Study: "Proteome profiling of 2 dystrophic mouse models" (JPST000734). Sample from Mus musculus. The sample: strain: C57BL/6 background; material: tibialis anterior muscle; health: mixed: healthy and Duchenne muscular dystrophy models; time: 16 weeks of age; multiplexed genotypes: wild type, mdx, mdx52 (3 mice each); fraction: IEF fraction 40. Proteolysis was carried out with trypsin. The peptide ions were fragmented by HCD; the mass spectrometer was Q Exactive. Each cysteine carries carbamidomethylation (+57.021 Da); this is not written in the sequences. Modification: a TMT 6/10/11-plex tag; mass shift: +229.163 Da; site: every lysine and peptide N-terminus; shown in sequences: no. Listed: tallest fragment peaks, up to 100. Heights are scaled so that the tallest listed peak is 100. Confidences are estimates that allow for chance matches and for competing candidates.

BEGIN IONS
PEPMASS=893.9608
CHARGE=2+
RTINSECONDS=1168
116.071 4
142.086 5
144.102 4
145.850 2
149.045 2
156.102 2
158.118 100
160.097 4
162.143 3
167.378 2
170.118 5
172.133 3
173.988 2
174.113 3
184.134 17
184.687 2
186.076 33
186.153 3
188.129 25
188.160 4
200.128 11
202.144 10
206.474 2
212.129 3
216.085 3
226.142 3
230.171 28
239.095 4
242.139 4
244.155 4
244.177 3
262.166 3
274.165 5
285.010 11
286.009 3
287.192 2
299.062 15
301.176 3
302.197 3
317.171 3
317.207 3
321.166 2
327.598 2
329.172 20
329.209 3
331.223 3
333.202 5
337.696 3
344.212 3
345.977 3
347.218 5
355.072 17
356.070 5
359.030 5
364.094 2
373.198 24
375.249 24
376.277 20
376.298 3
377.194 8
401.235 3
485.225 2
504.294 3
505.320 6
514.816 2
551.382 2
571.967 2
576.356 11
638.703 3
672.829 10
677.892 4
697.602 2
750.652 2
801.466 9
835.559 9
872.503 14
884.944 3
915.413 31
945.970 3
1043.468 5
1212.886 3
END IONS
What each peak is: 376.277: y1 +K, 505.320: y2 +E, 576.356: y3 +A, 801.466: y6 +GPA, 872.503: y7 +A, 287.192: b1 +G, 344.212: b2 +G, 401.235: b3 +G, 915.413: b11, 1043.468: b13 +AG, 230.171: cleaved tag
Assignment: GGGGGGGGGGDAGPAAEK, 99%
Elemental formula: C67[13C]8H121N21[15N]2O27
Theoretical neutral mass: 1785.9011 Da
Matched intensity: 21%
Backbone bonds with an ion: 9 of 17
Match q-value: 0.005
Protein: Alpha-1,2-mannosyltransferase ALG9 (Alg9, Q8VDI9)
Protein positions: 12-29
Neutral mass: 1785.907 Da